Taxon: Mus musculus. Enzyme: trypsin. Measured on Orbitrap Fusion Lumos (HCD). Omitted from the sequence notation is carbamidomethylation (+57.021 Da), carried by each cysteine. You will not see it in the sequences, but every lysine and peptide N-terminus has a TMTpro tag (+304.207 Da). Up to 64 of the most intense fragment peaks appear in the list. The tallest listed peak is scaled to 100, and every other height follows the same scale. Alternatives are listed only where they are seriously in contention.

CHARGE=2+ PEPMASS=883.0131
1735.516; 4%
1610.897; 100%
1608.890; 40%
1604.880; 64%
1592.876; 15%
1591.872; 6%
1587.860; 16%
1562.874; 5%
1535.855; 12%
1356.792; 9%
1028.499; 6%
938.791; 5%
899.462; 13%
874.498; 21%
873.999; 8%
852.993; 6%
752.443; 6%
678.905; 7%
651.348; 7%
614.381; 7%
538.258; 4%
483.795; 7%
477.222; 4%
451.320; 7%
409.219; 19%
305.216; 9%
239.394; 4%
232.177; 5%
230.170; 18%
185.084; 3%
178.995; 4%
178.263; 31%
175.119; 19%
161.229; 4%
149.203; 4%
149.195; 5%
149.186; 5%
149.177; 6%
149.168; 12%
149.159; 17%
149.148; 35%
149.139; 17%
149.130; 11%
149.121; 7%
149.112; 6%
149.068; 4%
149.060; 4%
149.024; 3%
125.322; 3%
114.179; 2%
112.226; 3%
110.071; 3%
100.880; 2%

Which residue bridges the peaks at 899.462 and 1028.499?
The gap equals 129.037 and corresponds to glutamate (E), which has a residue mass of 129.043.

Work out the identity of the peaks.
175.12 -> y1 +R, 409.22 -> y3 +FS, 538.26 -> y4 +E, 651.35 -> y5 +L, 899.46 -> y7 +FT, 1028.50 -> y8 +E, 614.38 -> b5++, 1356.79 -> b6 +E, 678.91 -> b6++, 752.44 -> b7++ +F, 874.00 -> p-H2O++, 874.50 -> p-NH3++, 305.22 -> tag ion

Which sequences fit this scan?
KEFTLEFSR - very high

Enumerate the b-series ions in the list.
b5, b6 and b7.

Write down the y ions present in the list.
y1, y3, y4, y5, y7 and y8.